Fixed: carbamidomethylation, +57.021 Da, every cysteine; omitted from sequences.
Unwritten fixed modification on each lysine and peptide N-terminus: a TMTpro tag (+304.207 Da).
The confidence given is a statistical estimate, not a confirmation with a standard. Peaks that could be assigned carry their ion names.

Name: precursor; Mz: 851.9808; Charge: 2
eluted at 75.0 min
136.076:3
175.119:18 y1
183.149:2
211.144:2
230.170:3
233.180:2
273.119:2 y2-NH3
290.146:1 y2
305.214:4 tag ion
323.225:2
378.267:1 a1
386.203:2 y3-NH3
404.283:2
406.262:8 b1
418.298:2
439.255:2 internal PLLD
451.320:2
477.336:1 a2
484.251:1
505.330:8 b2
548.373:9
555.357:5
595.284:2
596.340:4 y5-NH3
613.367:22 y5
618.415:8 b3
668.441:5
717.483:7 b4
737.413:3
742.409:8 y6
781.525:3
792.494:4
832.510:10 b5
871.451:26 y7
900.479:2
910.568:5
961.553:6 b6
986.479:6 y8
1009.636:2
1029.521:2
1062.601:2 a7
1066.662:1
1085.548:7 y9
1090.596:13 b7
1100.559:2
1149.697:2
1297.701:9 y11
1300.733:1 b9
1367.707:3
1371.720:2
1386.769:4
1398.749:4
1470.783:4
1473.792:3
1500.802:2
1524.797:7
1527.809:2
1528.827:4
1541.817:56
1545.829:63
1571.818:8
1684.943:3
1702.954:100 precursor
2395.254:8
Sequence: TVLVDEEPLLDR (prob. 99%)
Molecular formula: C69[13C]7H128N16[15N]2O25
Calculated monoisotopic mass: 1701.9474 Da
Intensity explained: 53%
Backbone bonds with an ion: 10 of 11
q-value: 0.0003

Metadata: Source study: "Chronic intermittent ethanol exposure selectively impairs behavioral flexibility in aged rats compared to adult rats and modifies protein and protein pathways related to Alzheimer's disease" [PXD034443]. Derived from Rattus norvegicus. Conditions of this sample: material: hippocampus; time: aged (70 weeks old at start); tmt mix: ethanol gavage and water gavage rats; fraction: 13. Enzymatic digestion was performed using trypsin. The mass spectrometer used for acquisition was Q Exactive HF.